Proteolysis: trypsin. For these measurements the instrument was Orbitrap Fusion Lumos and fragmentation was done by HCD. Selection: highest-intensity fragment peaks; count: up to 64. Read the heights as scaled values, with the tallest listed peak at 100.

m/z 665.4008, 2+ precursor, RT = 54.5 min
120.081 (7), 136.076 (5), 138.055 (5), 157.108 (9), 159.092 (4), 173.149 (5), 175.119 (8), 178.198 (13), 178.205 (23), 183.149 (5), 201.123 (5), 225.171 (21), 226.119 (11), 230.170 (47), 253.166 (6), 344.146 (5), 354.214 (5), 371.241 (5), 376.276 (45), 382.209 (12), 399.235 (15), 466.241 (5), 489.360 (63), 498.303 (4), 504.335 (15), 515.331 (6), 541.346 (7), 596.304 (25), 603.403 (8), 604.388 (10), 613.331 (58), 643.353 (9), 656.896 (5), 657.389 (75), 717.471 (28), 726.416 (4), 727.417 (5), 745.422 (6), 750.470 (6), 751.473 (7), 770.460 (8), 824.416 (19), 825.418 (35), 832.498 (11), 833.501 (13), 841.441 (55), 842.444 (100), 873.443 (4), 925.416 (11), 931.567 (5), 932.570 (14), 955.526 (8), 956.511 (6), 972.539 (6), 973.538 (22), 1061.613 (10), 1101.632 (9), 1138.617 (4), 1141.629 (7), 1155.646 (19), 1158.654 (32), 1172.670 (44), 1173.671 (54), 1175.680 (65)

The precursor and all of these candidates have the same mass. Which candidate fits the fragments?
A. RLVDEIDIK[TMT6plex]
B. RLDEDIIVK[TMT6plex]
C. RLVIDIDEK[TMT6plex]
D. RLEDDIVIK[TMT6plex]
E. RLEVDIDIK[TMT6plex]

The peptide is RLEVDIDIK[TMT6plex] (E). Totals of matched b and y ions: 8 for A, 2 for B, 2 for C, 6 for D and 11 for E.

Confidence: 99%
Annotated peaks: 376.276 y1+ | 489.360 y2+ | 604.388 y3+ | 717.471 y4+ | 832.498 y5+ | 931.567 y6+ | 399.235 b3+ | 498.303 b4+ | 613.331 b5+ | 726.416 b6+ | 841.441 b7+ | 253.166 b2-NH3+ | 382.209 b3-NH3+ | 596.304 b5-NH3+ | 824.416 b7-NH3+ | 371.241 a3+ | 344.146 internal EVD | 230.170 tag ion